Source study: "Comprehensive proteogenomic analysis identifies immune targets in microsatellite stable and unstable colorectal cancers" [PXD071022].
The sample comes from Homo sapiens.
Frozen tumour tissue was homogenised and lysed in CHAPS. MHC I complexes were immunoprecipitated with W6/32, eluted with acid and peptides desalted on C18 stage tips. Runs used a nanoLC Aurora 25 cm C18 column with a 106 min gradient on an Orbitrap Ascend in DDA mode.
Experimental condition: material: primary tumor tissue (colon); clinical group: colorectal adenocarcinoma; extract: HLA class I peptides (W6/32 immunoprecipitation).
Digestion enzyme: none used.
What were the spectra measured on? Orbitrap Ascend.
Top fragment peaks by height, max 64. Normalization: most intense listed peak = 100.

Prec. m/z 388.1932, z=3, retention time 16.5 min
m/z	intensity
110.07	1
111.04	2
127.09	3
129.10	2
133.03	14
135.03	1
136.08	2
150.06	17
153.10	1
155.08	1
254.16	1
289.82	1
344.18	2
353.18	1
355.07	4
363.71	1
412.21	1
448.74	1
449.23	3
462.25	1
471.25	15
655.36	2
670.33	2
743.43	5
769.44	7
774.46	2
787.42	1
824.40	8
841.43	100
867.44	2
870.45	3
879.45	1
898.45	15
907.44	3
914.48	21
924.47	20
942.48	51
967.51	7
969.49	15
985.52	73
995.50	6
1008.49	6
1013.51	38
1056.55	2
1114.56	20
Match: GPSTRRADTAM (confidence 0.99)
Modifications: none
Calculated monoisotopic mass: 1161.5561 Da
Intensity explained: 71%
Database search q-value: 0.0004
Measured neutral mass: 1161.558 Da
Residues the ladder does not order: G1-P2, S3-R6
Fragment assignments:
841.43 b8
985.52 a10
942.48 b9
1013.51 b10
914.48 a9
924.47 b9-H2O
150.06 y1
824.40 b8-NH3
995.50 b10-H2O
1008.49 y9
127.09 a2
655.36 b6
412.21 b8-H2O++
363.71 b7++
155.08 b2